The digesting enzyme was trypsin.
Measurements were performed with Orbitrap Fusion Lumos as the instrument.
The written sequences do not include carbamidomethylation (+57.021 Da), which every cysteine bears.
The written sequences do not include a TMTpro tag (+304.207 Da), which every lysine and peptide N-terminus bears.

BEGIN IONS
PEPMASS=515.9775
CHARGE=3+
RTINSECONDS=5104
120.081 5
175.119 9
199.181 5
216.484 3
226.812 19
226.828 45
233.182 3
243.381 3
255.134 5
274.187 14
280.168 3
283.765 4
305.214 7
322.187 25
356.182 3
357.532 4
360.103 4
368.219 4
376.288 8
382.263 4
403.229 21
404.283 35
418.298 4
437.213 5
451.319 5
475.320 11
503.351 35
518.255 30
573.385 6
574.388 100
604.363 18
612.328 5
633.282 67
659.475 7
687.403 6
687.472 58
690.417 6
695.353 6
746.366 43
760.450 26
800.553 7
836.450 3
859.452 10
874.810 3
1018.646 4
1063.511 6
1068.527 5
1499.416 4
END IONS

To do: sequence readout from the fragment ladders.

Precursor record: m/z 515.9775 | charge 3+ | neutral mass 1544.911 Da.

We read the y series from the C-terminus, starting from water plus a proton (19.018):
y1 175.119: +156.101 = R
y2 274.187: +99.068 = V
y3 403.229: +129.042 = E
y4 518.255: +115.026 = D
y5 633.282: +115.027 = maybe D
y6 746.366: +113.084 = L/I
y7 859.452: +113.086 = L/I
Delta (MH+ - last y): 686.47 = an unresolved gap

The b ladder begins at 1.007 (a proton) and is read from the N-terminus:
b1 404.283: +403.276 = V with the terminal +304.21
b2 503.351: +99.068 = V
b3 574.388: +71.037 = A
b4 687.472: +113.084 = L/I
b5 800.553: +113.081 = L/I

The steps fix VVALLL{115.027}DEVR, where a mass stands for residues that they leave open. I and L are not distinguished.

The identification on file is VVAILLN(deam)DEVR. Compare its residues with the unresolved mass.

115.027: N(deam), 115.027 by calculation
Peptide mass: 1544.910 Da (calculated).

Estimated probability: 99%
Peak annotations: 574.388 [b3]; 633.282 [y5]; 687.472 [b4]; 746.366 [y6]; 404.283 [b1]; 503.351 [b2]; 518.255 [y4]; 403.229 [y3]; 274.187 [y2]; 859.452 [y7]; 175.119 [y1]; 376.288 [a1]; 800.553 [b5]; 305.214 [cleaved tag]; 659.475 [a4]; 360.103 [N(deam)DE internal]